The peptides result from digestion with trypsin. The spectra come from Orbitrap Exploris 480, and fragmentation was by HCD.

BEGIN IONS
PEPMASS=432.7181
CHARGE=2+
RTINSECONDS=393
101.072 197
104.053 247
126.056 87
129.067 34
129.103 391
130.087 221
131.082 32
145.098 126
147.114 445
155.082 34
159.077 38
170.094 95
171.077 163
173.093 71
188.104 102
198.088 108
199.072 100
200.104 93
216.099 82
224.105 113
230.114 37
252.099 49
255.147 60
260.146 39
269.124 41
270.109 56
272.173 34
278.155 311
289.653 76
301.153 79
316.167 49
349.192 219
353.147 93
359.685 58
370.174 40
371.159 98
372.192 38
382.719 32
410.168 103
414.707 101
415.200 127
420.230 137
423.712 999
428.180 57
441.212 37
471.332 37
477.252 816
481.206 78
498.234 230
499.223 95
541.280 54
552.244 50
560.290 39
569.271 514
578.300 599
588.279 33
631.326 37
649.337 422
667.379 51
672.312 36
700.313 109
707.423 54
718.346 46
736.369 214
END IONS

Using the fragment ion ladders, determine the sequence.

The precursor sits at m/z 432.7181 with charge 2+, so the neutral mass is 863.422 Da.

Series: y; read from: C-terminus; start: water plus a proton (19.018):
y1 147.114: +128.096 = K
y2 278.155: +131.041 = M
y3 349.192: +71.037 = A
y4 420.230: +71.038 = A
y5 477.252: +57.022 = G
y6 578.300: +101.048 = T
y7 649.337: +71.037 = A
y8 736.369: +87.032 = S
From the last y ion up to MH+: 128.06 = Q

QSATGAAMK matches; calculated mass 863.417 Da.

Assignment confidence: very strong
Fragment matches: {"p-18^2": 423.712, "y5": 477.252, "y6": 578.300, "b7-18": 569.271, "y1": 147.114, "y7": 649.337, "y1-18": 129.103, "y2": 278.155, "imm. M": 104.053, "b6-18": 498.234, "y1-17": 130.087, "y3": 349.192, "y8": 736.369, "a1": 101.072, "y4": 420.230, "internal AT-28": 145.098, "b8-18": 700.313, "b2-18": 198.088, "a2": 188.104, "b2-17": 199.072, "b4-17": 371.159, "b6-17": 499.223, "internal GAA": 200.104, "b2": 216.099, "internal ATGA": 301.153, "y6^2": 289.653, "internal AT": 173.093, "y8-18^2": 359.685, "b5-17": 428.180, "b3-17": 270.109, "y7-18^2": 316.167, "b3-18": 269.124, "b4-18": 370.174, "y2-18": 260.146, "y6-18": 560.290, "internal SA": 159.077, "y7-18": 631.326, "internal ATG": 230.114, "internal GA": 129.067, "internal AT-18": 155.082, "internal SA-28": 131.082}